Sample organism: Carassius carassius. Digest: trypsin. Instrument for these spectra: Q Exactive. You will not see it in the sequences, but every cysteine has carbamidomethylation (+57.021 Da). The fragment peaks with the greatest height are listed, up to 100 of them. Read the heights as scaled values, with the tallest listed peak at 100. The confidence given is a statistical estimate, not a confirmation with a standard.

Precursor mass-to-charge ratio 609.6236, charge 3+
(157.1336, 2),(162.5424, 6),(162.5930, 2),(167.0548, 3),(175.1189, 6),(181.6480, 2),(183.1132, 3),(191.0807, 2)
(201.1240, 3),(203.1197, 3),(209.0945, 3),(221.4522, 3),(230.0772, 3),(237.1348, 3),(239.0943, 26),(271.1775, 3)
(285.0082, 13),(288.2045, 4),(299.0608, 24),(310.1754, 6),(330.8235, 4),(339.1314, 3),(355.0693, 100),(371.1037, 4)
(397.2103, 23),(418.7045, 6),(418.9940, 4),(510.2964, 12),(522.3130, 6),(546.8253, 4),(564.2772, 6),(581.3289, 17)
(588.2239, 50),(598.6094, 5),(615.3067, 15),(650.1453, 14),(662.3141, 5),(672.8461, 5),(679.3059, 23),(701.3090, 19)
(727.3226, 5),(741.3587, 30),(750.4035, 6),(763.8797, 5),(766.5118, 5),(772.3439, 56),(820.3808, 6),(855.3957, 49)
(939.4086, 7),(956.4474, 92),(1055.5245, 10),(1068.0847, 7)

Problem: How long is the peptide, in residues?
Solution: Residues: 16.

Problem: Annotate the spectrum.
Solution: y2 +YK 310.18 | y3 +S 397.21 | y4 +L 510.30 | y5 +A 581.33 | y6 +C 741.36 | y7 +N 855.40 | y8 +T 956.45 | y9 +V 1055.52 | b5 588.22 | b6 +I 701.31 | b7 +A 772.34 | int. VT-H2O 183.11 | int. VT 201.12 | int. DN 230.08

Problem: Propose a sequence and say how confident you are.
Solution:
1. DKDNDIAVTNCALSYK 0.99

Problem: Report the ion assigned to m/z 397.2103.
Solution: Ion y3 is the peak at m/z 397.2103: the last 3 residues (SYK), charge 1+.